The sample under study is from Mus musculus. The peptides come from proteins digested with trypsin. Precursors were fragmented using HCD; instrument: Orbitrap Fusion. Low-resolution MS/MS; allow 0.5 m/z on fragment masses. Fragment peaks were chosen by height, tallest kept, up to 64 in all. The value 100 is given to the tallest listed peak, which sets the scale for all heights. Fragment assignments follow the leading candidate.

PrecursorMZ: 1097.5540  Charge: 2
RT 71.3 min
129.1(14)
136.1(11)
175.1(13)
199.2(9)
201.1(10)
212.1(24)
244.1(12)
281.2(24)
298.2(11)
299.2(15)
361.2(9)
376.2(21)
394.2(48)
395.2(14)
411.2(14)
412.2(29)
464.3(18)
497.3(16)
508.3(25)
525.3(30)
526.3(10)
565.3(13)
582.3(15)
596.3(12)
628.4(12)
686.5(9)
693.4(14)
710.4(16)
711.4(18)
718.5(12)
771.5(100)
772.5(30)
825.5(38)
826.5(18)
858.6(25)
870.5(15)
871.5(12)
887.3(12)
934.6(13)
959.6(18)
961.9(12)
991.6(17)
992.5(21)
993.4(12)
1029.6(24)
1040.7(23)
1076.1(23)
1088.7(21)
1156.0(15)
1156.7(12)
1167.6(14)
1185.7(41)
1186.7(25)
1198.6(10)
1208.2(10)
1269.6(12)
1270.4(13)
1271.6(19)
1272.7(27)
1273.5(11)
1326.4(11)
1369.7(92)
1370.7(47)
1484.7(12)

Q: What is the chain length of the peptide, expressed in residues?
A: 21 residues in total.

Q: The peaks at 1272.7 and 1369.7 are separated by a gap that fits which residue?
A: Peak-to-peak difference 97.0; matches proline (P), residue mass 97.1.

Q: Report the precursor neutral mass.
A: (m/z − 1.00728) × 2 = 2193.093 Da.

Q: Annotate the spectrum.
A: 771.5 -> y7, 1369.7 -> y13, 394.2 -> b4-18, 1370.7 -> y13 M+1, 1185.7 -> y11, 825.5 -> b8, 525.3 -> b5, 772.5 -> y7 M+1, 412.2 -> b4, 1272.7 -> y12, 858.6 -> y8, 508.3 -> b5-17, 1186.7 -> y11 M+1, 281.2 -> b3-18, 212.1 -> b2, 1040.7 -> y20^2+, 992.5 -> b10-17, 959.6 -> y9, 826.5 -> b8 M+1, 464.3 -> y4, 710.4 -> b7, 497.3 -> a5, 299.2 -> b3, 582.3 -> b6, 693.4 -> b7-17, 129.1 -> y1-18, 1167.6 -> y11-18, 565.3 -> b6-17, 993.4 -> b10-17 M+1, 1484.7 -> y14, 1273.5 -> y12 M+1, 526.3 -> b5 M+1, 361.2 -> y3

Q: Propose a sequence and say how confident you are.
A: NPSLLGQDPSPETSPPICTLK [high, 99%]